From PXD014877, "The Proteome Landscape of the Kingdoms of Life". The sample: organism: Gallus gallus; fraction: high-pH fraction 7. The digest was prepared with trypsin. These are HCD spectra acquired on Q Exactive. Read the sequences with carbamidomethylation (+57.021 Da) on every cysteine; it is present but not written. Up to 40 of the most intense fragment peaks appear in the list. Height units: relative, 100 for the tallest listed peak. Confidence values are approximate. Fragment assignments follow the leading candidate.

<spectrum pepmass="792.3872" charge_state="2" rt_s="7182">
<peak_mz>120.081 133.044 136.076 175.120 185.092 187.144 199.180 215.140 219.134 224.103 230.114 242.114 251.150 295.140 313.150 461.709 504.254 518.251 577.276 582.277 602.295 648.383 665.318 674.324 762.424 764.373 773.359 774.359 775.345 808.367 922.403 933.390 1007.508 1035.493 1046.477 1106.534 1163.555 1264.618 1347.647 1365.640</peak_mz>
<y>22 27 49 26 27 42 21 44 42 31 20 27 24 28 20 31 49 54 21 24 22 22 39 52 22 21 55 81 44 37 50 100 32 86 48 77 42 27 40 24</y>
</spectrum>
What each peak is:
m/z 120.081: imm F
m/z 219.134: y2
m/z 230.114: int. AGT
m/z 461.709: b7²⁺
m/z 518.251: b8²⁺
m/z 582.277: b10²⁺
m/z 674.324: b12-H2O²⁺
m/z 808.367: b6
m/z 922.403: b7
m/z 1035.493: b8
m/z 1106.534: b9
m/z 1163.555: b10
m/z 1347.647: b12-H2O
m/z 1365.640: b12
Leading candidate: FREDLM(ox)NIAGTTLS
Estimated probability: 0.99
Elemental formula: C67H110N18O24S
Mass error: -4.0 ppm
Matched intensity: 39%
Precursor neutral mass: 1582.760 Da
Order taken from the database: F1-M6, L13-S14